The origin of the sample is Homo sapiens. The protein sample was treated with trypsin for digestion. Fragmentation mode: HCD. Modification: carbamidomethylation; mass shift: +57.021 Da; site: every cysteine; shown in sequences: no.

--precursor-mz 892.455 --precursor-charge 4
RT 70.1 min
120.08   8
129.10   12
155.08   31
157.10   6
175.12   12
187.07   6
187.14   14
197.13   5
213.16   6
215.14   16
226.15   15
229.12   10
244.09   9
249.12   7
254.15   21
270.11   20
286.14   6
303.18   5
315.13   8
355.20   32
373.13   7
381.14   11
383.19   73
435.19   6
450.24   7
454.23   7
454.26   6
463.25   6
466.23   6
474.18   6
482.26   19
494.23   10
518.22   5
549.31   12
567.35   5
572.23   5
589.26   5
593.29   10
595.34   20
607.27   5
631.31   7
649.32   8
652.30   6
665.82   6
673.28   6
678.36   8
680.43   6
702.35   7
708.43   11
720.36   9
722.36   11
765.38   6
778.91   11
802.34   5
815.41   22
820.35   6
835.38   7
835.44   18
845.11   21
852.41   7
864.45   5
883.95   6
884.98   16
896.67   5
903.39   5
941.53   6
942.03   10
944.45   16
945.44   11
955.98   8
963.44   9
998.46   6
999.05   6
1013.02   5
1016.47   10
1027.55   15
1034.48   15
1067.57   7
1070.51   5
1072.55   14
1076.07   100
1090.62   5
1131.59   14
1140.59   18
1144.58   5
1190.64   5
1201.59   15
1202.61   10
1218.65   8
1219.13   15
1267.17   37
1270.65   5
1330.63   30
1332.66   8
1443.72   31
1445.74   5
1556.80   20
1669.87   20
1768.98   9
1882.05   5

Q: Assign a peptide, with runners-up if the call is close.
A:
* ITFTGEADQAPGVEPGDIVLLLQ[Deamidated]EKEHEVFQR | 0.99

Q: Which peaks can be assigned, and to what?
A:
175.12 → y1 +R
303.18 → y2 +Q
450.24 → y3 +F
549.31 → y4 +V
678.36 → y5 +E
815.41 → y6 +H
944.45 → y7 +E
1072.55 → y8 +K
1201.59 → y9 +E
1330.63 → y10 +Q[Deamidated]
665.82 → y10(2+)
1443.72 → y11 +L
722.36 → y11(2+)
1556.80 → y12 +L
778.91 → y12(2+)
1669.87 → y13 +L
835.44 → y13(2+)
884.98 → y14(2+) +V
1882.05 → y15 +I
941.53 → y15(2+)
999.05 → y16(2+) +D
1027.55 → y17(2+) +G
1076.07 → y18(2+) +P
1140.59 → y19(2+) +E
1218.65 → y21(2+) +GV
1267.17 → y22(2+) +P
845.11 → y22(3+)
215.14 → b2 +IT
463.25 → b4 +FT
649.32 → b6 +GE
720.36 → b7 +A
835.38 → b8 +D
963.44 → b9 +Q
1034.48 → b10 +A
1067.57 → y18-NH3(2+)
197.13 → b2-H2O
631.31 → b6-H2O
702.35 → b7-H2O
1016.47 → b10-H2O
187.14 → a2
129.10 → internal GV-CO
155.08 → internal PG
157.10 → internal GV
187.07 → internal GE
213.16 → internal IV
229.12 → internal VE
244.09 → internal DQ
249.12 → internal TF
254.15 → internal PGV
270.11 → internal PGD
286.14 → internal GVE
315.13 → internal ADQ
373.13 → internal GEAD
383.19 → internal PGVE
435.19 → internal FTGE
482.26 → internal PGDIV
595.34 → internal PGDIVL
120.08 → Imm-F
942.03 → y15(2+) 13C

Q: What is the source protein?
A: DnaJ homolog subfamily A member 2 (DNAJA2, O60884), residues 231 to 262.

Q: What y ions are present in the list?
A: y1, y2, y3, y4, y5, y6, y7, y8, y9, y10, y11, y12, y13, y14, y15, y16, y17, y18, y19, y21 and y22.

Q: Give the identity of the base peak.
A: That peak, m/z 1076.07, is y18(2+): the last 18 residues (PGDIVLLLQEKEHEVFQR), charge 2+.

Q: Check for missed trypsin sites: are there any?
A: No cut occurred after K25, so the count is 1.